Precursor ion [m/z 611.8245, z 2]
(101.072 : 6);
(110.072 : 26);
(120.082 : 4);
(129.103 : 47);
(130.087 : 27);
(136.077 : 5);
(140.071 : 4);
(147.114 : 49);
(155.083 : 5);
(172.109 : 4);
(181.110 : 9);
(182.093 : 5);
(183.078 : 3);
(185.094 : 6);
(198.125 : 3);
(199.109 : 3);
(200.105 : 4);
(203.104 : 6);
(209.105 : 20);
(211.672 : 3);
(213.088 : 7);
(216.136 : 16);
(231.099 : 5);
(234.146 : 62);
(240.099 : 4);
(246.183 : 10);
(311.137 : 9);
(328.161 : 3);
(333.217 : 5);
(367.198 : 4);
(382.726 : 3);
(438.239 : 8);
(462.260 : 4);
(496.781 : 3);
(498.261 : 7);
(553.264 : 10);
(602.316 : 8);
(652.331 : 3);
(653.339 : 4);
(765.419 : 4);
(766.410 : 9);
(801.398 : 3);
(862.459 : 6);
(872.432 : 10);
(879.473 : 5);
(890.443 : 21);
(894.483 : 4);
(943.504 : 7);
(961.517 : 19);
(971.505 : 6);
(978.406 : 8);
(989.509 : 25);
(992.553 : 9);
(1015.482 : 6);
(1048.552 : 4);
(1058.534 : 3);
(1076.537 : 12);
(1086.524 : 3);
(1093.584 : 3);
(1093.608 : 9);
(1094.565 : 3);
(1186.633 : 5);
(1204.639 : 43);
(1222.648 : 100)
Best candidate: ETLDRFGAVSK (confidence 99%)
Elemental formula: C53H87N15O18; Monoisotopic mass: 1221.6354 Da; Precursor mass error: -0.7 ppm; Share of listed intensity explained: 62%; Bond coverage: 7 of 10; Organism: Bacillus subtilis; Observed mass: 1221.634 Da
Annotation: 120.08 is immonium F; 129.10 is y1-H2O; 130.09 is y1-NH3; 147.11 is y1; 203.10 is a2; 213.09 is b2-H2O; 216.14 is y2-H2O; 231.10 is b2; 234.15 is y2; 333.22 is y3; 382.73 is y7^2; 496.78 is y9^2; 801.40 is b7-H2O; 872.43 is b8-H2O; 879.47 is y8; 890.44 is b8; 961.52 is a9; 971.51 is b9-H2O; 989.51 is b9; 992.55 is y9; 1048.55 is a10; 1058.53 is b10-H2O; 1076.54 is b10; 1093.61 is y10; 1222.65 is prec

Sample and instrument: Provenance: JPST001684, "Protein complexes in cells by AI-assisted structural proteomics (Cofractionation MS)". Sample organism: Bacillus subtilis subsp. subtilis str. 168. Sample conditions: strain: 168. For digestion, trypsin was used. Data were collected on Q Exactive.